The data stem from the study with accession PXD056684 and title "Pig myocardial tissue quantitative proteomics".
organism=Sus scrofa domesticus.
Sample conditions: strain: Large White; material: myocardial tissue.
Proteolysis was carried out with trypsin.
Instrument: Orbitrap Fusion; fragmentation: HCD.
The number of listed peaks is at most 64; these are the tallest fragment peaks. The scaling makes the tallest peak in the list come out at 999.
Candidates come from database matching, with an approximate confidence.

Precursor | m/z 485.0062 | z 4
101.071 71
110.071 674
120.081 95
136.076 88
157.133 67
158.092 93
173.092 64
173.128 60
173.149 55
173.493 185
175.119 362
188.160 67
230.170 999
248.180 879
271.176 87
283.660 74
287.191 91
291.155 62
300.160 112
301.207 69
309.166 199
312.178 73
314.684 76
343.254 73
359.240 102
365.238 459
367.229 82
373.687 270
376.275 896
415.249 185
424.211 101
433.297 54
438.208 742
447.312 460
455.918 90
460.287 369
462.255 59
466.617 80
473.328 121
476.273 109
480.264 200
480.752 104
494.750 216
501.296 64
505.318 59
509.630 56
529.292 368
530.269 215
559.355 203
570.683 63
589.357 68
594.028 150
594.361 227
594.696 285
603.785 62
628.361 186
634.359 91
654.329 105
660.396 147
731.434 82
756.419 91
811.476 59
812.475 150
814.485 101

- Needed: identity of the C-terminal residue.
  That is arginine (R).

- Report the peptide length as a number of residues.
  15 residues.

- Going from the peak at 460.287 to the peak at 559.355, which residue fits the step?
  With a residue mass of 99.068, valine (V) matches the gap of 99.068.

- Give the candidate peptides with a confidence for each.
  (tmt)-YSHEEIAM(ox)ATVTALR
Confidence: high, 99%

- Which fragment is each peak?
  110.071 imm(H) | 136.076 imm(Y) | 158.092 y1-NH3 | 175.119 y1 | 230.170 cleaved tag | 271.176 y2-NH3 | 300.160 b3-H2O++ | 309.166 b3++ | 359.240 y3 | 365.238 a1 | 373.687 b4++ | 438.208 b5++ | 460.287 y4 | 462.255 b2-H2O | 480.264 b2 | 480.752 prec-NH3++++ | 494.750 b6++ | 530.269 b7++ | 559.355 y5 | 603.785 b8++ | 660.396 y6 | 731.434 y7